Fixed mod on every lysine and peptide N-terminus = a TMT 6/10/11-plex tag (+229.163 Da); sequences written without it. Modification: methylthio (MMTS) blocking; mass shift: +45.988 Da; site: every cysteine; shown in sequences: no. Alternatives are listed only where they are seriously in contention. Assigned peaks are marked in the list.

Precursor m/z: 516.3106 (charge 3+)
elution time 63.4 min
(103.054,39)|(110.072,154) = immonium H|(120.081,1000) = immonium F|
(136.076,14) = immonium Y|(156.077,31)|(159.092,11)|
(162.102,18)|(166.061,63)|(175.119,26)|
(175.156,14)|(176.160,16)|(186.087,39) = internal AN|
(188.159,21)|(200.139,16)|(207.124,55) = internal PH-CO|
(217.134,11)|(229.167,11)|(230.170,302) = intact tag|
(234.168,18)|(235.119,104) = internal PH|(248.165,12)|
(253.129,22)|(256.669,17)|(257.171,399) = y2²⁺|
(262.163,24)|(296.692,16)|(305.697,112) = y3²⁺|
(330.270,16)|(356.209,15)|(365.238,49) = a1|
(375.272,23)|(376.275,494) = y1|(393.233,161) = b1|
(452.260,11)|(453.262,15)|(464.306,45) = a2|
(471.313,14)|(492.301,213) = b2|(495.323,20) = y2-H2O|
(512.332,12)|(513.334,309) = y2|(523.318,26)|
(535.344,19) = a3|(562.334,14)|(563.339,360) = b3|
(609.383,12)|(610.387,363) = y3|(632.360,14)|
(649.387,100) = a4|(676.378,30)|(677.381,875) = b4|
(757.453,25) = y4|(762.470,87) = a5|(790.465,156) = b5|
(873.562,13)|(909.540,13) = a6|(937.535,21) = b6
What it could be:
1. YVANIFPHK, 99%
PTMs: only the fixed ones; Chemical formula: C69[13C]8H117N15[15N]2O16; Share of listed intensity explained: 90%; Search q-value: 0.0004; From protein: inorganic diphosphatase (PPA2, G1SPZ9); Protein positions: 134-142; Taxon: Oryctolagus cuniculus; Measured neutral mass: 1545.910 Da

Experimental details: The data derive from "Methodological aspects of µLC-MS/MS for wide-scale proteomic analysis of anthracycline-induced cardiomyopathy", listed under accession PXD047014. The sample was sourced from Oryctolagus cuniculus. Sample conditions: strain: New Zealand White; material: left ventricular myocardium; tmt channels: daunorubicin-treated and saline control, 3 animals each. The protein sample was treated with trypsin for digestion. Spectra were recorded on Q Exactive using HCD fragmentation.